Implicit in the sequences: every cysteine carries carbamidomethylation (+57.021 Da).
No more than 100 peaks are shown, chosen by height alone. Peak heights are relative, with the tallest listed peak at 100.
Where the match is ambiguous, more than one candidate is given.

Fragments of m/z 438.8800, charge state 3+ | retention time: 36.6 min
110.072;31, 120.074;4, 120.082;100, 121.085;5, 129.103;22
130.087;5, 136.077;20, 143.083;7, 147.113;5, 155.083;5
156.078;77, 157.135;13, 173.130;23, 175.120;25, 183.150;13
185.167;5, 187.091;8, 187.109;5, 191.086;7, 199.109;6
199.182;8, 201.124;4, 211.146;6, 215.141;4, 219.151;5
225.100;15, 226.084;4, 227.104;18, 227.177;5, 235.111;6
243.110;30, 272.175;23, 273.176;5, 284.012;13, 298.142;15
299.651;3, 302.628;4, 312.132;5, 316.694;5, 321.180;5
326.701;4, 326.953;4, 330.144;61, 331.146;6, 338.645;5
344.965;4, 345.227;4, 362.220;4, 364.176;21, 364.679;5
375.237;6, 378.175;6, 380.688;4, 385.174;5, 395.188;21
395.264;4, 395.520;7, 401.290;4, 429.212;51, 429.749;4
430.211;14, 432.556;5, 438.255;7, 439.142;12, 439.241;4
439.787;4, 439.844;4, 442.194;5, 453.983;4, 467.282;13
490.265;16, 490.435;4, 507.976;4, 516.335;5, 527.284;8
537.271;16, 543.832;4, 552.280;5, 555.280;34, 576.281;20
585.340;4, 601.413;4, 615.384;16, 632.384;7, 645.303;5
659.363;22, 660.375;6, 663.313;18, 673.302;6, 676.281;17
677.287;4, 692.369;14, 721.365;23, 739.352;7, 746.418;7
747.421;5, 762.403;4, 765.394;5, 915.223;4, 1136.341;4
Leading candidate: LPEASGPSFVSSH, probability 0.90
Elemental formula: C58H87N15O20; Precursor error: -5.3 ppm; From protein: Ras and Rab interactor 1 (RIN1, Q13671); Residues: 108-120; Measured neutral mass: 1313.618 Da; Order not shown by the fragments: L1-P2, E3-G6
Identified fragments: 156.08 is y1; 243.11 is y2; 330.14 is y3; 429.21 is y4; 576.28 is y5; 663.31 is y6; 380.69 is y7^2+; 211.15 is b2; 555.28 is b6; 225.10 is y2-18; 312.13 is y3-18; 645.30 is y6-18; 537.27 is b6-18; 183.15 is a2; 527.28 is a6; 155.08 is int(GP); 187.11 is int(VS); 199.11 is int(PE-28); 227.10 is int(PE); 235.11 is int(SF); 298.14 is int(PEA); 385.17 is int(PEAS); 442.19 is int(PEASG); 110.07 is imm. H; 120.08 is imm. F; 121.09 is imm. F iso1; 331.15 is y3 iso1; 430.21 is y4 iso1

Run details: Sampled organism(s): Homo sapiens. Fragmentation was carried out by HCD.